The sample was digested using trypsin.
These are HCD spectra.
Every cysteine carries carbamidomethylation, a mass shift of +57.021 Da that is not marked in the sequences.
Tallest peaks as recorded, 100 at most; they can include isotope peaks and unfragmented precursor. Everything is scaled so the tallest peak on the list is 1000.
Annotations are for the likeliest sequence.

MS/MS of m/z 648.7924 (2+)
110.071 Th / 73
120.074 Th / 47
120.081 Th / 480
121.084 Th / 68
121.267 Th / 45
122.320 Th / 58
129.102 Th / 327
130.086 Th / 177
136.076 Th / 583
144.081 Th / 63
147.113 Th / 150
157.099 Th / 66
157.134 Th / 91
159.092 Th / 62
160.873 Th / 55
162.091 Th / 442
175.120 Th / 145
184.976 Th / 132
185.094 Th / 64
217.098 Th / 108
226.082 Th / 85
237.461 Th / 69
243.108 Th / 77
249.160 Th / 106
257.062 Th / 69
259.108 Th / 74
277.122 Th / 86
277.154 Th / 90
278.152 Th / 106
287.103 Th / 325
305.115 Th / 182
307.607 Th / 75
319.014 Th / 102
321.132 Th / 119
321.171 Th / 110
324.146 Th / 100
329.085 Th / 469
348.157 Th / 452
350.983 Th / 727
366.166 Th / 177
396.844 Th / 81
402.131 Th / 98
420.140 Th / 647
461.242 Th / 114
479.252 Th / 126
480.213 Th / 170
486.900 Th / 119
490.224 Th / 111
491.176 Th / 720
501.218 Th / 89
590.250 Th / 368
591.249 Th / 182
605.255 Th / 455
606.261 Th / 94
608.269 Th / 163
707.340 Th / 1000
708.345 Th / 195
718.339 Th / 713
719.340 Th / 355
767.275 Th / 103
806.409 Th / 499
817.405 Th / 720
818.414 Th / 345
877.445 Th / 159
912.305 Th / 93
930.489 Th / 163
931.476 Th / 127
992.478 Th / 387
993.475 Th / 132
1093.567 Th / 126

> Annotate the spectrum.
mz,ion
147.113,y1+ +K
278.152,y2+ +M
480.213,y4+ +SD
608.269,y5+ +Q
707.340,y6+ +V
806.409,y7+ +V
877.445,y8+ +A
992.478,y9+ +D
305.115,b2+ +[+42.0106]-FD
420.140,b3+ +D
491.176,b4+ +A
590.250,b5+ +V
129.102,y1-H2O+
130.086,y1-NH3+
287.103,b2-H2O+
402.131,b3-H2O+
162.091,a1+
277.122,a2+
120.081,F immonium
121.084,F immonium iso1
591.249,b5+ iso1
708.345,y6+ iso1
993.475,y9+ iso1

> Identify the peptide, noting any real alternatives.
1. [+42.0106]-FDDAVVQSDMK, 0.99

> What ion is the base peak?
Assignment for m/z 707.340: y6+, i.e. the last 6 residues (VQSDMK), charge 1+.

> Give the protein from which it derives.
Heat shock cognate 71 kDa protein (HSPA8, P11142), residues 78 to 88.

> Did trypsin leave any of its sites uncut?
No site was missed.

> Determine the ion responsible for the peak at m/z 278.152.
The ion y2+ accounts for m/z 278.152: the last 2 residues (MK), charge 1+.